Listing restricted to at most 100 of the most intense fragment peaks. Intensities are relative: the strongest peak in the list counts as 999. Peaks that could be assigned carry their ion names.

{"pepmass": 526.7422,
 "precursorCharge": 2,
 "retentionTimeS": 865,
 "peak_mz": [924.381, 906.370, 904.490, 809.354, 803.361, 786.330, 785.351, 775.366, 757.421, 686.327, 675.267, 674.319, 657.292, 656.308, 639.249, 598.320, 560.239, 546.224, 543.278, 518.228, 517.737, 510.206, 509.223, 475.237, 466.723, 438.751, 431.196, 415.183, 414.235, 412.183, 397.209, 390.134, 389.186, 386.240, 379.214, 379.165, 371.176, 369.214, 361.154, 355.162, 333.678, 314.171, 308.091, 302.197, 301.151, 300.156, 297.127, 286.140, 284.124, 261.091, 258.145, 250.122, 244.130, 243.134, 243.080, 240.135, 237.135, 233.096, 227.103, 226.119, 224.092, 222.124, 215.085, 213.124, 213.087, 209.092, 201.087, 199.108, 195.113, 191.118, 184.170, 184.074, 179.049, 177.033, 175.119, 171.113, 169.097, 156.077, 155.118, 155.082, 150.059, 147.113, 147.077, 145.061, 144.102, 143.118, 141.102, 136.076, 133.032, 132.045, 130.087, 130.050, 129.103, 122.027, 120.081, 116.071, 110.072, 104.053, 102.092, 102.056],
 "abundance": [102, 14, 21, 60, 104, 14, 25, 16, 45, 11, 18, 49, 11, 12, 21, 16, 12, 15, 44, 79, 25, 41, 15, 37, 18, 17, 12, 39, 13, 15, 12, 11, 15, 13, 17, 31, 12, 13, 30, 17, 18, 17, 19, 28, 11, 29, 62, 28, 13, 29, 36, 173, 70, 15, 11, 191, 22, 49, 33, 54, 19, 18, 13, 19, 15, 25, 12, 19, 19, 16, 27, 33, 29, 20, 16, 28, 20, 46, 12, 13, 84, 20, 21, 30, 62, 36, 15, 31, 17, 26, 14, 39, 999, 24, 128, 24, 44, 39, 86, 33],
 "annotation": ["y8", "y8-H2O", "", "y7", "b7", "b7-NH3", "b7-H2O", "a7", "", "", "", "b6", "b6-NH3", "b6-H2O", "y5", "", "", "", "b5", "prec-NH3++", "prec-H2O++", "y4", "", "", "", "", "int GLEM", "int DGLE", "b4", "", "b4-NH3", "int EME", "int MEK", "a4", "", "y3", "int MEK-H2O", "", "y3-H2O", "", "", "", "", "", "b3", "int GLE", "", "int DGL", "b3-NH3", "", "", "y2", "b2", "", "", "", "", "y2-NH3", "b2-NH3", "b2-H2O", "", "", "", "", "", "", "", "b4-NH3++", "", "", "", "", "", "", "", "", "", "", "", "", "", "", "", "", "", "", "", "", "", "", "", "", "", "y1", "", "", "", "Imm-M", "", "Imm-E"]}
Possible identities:
  KDGLEMEKC (secure, 99%)
Modified residues: none; Theoretical neutral mass: 1051.4678 Da; Mass error: +1.9 ppm; Bonds covered: 8 of 8; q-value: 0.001; Measured neutral mass: 1051.470 Da

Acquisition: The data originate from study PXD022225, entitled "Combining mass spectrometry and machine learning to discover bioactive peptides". Sample origin: Mus musculus. Conditions of this sample: material: liver; strain: C57BL/KS; genotype: Lepr db/+; health: lean control; time: age 15 weeks. No protease step here; the peptides were measured undigested. Fragmentation mode: HCD.